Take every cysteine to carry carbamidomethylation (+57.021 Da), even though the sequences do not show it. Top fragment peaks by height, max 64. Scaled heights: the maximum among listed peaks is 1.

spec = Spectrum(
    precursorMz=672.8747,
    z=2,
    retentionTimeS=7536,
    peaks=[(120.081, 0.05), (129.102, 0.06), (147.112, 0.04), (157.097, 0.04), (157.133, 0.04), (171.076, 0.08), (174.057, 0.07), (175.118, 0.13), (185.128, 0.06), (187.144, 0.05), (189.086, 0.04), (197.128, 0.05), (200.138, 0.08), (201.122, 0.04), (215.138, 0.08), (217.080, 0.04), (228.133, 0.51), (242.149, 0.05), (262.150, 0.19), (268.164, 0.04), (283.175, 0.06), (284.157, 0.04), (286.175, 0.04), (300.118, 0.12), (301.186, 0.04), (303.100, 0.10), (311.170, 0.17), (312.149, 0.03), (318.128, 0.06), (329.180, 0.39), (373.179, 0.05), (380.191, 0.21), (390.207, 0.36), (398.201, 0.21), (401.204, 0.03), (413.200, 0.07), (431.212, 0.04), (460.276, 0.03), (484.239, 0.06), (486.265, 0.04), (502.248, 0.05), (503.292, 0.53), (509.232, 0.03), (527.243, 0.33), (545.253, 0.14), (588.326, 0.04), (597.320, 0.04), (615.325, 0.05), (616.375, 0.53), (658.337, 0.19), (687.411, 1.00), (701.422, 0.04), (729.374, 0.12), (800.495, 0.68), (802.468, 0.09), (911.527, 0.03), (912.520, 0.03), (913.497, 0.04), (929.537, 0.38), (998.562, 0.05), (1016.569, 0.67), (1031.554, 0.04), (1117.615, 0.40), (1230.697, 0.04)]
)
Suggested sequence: (+43.01)-ALTSEIALLQSR [high]
Mods: carbamylation on the N-terminus
Chemical formula: C57H101N17O20
Calculated mass: 1343.7409 Da
Bond coverage: 11 of 11
Source protein: Dolichyl-diphosphooligosaccharide--protein glycosyltransferase subunit 1 (RPN1, P04843)
Position in protein: 525-536
Neutral mass: 1343.735 Da
Stretches of unproven order: none
Peak annotations: 175.118 = y1+, 262.150 = y2+, 390.207 = y3+, 503.292 = y4+, 616.375 = y5+, 687.411 = y6+, 800.495 = y7+, 929.537 = y8+, 1016.569 = y9+, 1117.615 = y10+, 1230.697 = y11+, 228.133 = b2+, 329.180 = b3+, 545.253 = b5+, 658.337 = b6+, 729.374 = b7+, 373.179 = y3-NH3+, 486.265 = y4-NH3+, 911.527 = y8-H2O+, 998.562 = y9-H2O+, 311.170 = b3-H2O+, 398.201 = b4-H2O+, 527.243 = b5-H2O+, 200.138 = a2+, 301.186 = a3+, 157.133 = internal-IA-CO, 171.076 = internal-TS-H2O, 185.128 = internal-IA, 187.144 = internal-LT-CO, 189.086 = internal-TS, 197.128 = internal-LT-H2O, 215.138 = internal-LT, 217.080 = internal-SE, 242.149 = internal-LQ, 300.118 = internal-TSE-H2O, 318.128 = internal-TSE, 401.204 = internal-SEIA, 431.212 = internal-LTSE

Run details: Organism(s): Homo sapiens. Protein digestion was performed with trypsin. Peptides were fragmented with HCD.